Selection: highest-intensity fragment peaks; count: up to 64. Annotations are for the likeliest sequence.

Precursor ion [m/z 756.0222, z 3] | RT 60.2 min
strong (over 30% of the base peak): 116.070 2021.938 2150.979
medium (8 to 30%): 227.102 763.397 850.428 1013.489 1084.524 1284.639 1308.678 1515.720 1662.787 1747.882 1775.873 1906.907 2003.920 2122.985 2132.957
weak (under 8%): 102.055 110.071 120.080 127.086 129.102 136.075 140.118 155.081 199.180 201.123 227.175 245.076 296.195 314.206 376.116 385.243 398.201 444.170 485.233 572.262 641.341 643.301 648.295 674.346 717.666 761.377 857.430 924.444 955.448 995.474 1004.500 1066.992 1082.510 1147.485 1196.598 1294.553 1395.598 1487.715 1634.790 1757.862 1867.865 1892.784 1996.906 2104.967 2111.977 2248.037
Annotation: 102.055 (imm. E); 110.071 (imm. H); 116.070 (y1); 120.080 (imm. F); 127.086 (a2); 155.081 (b2); 227.102 (y2-H2O); 245.076 (DE internal); 376.116 (MDE internal); 444.170 (b5); 572.262 (b6); 643.301 (b7); 857.430 (b9); 1004.500 (b10); 1066.992 (b19-H2O^2+); 1487.715 (a14); 1515.720 (b14); 1634.790 (a15); 1662.787 (b15); 1747.882 (a16); 1757.862 (b16-H2O); 1775.873 (b16); 1906.907 (b17); 2003.920 (b18-H2O); 2021.938 (b18); 2111.977 (y18); 2122.985 (a19); 2132.957 (b19-H2O); 2150.979 (b19)
Call: GPSSDKALTFMKDHFLMDEP
Confidence: high, 99%
Modified residues: none | Formula: C100H152N24O32S2 | Calculated monoisotopic mass: 2265.0446 Da | Intensity explained: 71% | Protein's organism: Bos taurus | Neutral mass: 2265.045 Da | Order taken from the database: G1-P2, S3-D5, L8-T9, M11-H14

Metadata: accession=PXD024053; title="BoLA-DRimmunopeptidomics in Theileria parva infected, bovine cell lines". organism=Bos taurus. Protease treatment was omitted before the peptides were measured.